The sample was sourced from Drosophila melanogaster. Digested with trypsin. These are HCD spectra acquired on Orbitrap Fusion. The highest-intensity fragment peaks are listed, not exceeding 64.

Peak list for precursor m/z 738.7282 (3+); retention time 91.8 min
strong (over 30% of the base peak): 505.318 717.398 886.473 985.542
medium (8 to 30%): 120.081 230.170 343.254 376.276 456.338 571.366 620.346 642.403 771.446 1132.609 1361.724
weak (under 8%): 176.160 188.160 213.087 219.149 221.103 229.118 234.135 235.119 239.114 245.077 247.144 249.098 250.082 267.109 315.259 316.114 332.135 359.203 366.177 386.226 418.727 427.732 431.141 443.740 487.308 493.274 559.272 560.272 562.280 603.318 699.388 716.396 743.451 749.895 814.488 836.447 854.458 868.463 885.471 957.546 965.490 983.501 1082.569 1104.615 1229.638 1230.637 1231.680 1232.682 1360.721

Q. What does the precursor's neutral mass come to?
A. Applying (m/z − 1.00728) × 3 yields 2213.163 Da.

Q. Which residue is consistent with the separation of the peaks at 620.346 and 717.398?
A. It works out to 97.052, which fits proline (P) (residue mass 97.053).

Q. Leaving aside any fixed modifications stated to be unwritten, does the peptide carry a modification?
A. Yes. Present: a TMT 6/10/11-plex tag on the N-terminus and a TMT 6/10/11-plex tag on K15.

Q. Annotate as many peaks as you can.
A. 376.276: y1; 505.318: y2; 620.346: y3; 717.398: y4; 359.203: y4^2; 854.458: y5; 427.732: y5^2; 983.501: y6; 1082.569: y7; 1229.638: y8; 343.254: b1; 456.338: b2; 571.366: b3; 642.403: b4; 771.446: b5; 886.473: b6; 985.542: b7; 1132.609: b8; 1231.680: b9; 1360.721: b10; 487.308: y2-18; 603.318: y3-17; 699.388: y4-18; 836.447: y5-18; 418.727: y5-18^2; 965.490: y6-18; 868.463: b6-18; 315.259: a1; 743.451: a5; 957.546: a7; 1104.615: a8; 213.087: internal PD; 219.149: internal VF-28; 229.118: internal LD; 235.119: internal HP; 239.114: internal EH-28; 245.077: internal ED; 247.144: internal VF; 249.098: internal EH-18; 267.109: internal EH; 316.114: internal DAE; 366.177: internal VEH; 431.141: internal DAED; 120.081: imm F; 230.170: tag ion; 1230.637: y8+i; 1232.682: b9+i; 1361.724: b10+i

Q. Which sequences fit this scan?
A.
* (+229.16)-LLDAEDVFVEHPDEK(+229.16) | high, 99%